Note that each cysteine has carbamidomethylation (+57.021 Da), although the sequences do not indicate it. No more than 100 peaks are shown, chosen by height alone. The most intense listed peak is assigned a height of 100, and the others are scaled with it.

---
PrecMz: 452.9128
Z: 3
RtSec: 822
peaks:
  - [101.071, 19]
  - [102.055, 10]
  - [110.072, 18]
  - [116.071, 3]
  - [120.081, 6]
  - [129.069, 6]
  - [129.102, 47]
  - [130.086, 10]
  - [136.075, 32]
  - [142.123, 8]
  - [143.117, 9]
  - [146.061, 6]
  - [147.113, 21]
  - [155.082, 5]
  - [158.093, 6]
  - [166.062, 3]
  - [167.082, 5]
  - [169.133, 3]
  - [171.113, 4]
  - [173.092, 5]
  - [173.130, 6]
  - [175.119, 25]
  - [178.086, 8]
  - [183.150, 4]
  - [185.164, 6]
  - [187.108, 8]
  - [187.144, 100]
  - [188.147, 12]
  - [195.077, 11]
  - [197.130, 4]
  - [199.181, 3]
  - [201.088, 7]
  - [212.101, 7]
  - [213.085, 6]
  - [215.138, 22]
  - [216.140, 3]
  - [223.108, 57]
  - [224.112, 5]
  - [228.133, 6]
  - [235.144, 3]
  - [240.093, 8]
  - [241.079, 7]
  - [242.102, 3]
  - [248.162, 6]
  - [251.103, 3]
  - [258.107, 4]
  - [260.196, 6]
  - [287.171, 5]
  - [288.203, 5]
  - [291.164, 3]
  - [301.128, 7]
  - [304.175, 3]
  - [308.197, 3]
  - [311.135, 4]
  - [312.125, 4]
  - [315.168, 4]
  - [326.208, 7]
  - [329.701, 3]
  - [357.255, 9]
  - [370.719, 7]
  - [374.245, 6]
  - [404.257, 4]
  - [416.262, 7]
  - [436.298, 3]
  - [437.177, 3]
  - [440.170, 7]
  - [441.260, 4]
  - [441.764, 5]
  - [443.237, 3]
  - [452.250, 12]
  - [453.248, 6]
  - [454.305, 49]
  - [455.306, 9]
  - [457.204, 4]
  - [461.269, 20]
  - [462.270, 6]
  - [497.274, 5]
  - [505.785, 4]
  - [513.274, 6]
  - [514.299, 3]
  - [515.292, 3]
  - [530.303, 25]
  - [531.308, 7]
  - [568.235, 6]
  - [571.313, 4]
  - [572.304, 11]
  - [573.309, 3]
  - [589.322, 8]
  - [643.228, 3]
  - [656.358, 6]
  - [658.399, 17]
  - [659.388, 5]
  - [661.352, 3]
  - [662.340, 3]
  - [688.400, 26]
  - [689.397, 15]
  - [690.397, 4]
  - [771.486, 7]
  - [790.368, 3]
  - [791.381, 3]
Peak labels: 175.119 [y1], 288.203 [y2], 416.262 [y3], 530.303 [y4], 658.399 [y5], 329.701 [y5++], 771.486 [y6], 258.107 [b2], 158.093 [y1-NH3], 513.274 [y4-NH3], 441.764 [y7-NH3++], 505.785 [y8-H2O++], 241.079 [b2-NH3], 311.135 [b3-H2O], 568.235 [b5-H2O], 101.071 [a1], 102.055 [Imm-E], 531.308 [y4 13C]
Sequence: QEAEQLKNQIR
Confidence: 0.99
Mods: none
Elemental formula: C56H97N19O20
Error: +0.6 ppm
Share of listed intensity explained: 17%
Bonds covered: 7 of 10
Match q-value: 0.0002
Stretches of unproven order: Q1-E2, A3-Q5

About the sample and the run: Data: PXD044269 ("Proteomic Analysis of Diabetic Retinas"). Source species: Mus musculus. The sample: strain: C57BL/6J; material: retina; extract: global proteome (no glycan enrichment). Digest: trypsin. Acquisition details: instrument LTQ Orbitrap Velos, fragmentation HCD.